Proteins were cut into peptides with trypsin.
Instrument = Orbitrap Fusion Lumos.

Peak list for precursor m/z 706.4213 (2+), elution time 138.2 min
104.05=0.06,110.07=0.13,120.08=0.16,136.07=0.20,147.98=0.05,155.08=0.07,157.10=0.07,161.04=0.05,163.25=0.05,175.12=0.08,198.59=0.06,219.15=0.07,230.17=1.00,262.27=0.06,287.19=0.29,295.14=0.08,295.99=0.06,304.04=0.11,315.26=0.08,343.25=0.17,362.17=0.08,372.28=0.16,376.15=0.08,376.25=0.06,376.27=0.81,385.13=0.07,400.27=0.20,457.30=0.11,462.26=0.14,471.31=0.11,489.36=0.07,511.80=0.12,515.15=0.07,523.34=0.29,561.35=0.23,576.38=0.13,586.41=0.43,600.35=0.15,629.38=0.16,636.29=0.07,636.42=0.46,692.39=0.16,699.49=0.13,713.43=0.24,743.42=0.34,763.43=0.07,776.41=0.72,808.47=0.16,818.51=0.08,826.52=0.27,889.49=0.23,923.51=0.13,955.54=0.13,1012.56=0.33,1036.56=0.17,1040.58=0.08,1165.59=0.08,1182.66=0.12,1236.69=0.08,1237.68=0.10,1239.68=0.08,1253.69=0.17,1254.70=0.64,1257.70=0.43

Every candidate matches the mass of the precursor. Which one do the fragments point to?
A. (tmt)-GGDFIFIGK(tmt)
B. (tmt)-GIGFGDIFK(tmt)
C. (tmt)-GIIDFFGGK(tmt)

B, that is, (tmt)-GIGFGDIFK(tmt). Matched fragment ions of the b and y series: 3 for A, 12 for B and 5 for C.

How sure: 0.99
Annotated peaks:
376.27  y1
523.34  y2
636.42  y3
808.47  y5
955.54  y6
1012.56  y7
287.19  b1
400.27  b2
457.30  b3
776.41  b6
889.49  b7
1036.56  b8
372.28  a2
120.08  imm. F
230.17  cleaved tag
Likely also present: (tmt)-VNSVNPTVVLTAMGQK(tmt) (3+, m/z 706.08): y3 561.35, b4 629.38, y4 692.39, b5 743.42, y5 763.43, b8 1040.58